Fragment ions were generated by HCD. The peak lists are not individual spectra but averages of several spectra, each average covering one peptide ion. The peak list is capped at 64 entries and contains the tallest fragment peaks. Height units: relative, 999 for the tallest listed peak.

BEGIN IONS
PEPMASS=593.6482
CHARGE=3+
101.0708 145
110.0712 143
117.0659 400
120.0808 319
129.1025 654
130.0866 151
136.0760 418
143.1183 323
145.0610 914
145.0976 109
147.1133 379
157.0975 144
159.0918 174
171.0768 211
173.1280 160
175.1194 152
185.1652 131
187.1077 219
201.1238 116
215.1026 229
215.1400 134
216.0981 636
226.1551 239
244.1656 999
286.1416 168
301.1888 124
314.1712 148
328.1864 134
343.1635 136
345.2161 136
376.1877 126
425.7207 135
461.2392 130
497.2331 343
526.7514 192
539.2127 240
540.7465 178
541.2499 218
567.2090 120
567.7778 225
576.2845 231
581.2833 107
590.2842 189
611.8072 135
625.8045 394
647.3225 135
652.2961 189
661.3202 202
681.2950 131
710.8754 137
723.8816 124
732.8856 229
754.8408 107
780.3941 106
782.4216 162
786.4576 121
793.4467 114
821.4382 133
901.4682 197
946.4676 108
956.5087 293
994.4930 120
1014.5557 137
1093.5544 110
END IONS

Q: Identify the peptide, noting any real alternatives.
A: SGAVDVIVVDSVAALTPK with a potassium ion in place of a proton (+37.956 Da); the site is not settled (very strong, 99%)

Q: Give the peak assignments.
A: 147.1133 y(1); 244.1656 y(2); 345.2161 y(3); 786.4576 y(8); 732.8856 y(14)^2+; 782.4216 y(15)^2+; 145.0610 b(2); 216.0981 b(3); 567.2090 b(6); 129.1025 y(1)-H2O; 130.0866 y(1)-NH3; 226.1551 y(2)-H2O; 328.1864 y(3)-NH3; 723.8816 y(14)-H2O^2+; 117.0659 a(2); 314.1712 int. VVD

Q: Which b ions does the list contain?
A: b2, b3 and b6.

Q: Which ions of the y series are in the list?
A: y1, y2, y3, y8, y14 and y15.

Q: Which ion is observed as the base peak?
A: The identity of the m/z 244.1656 peak is y(2): the last 2 residues (PK), charge 1+.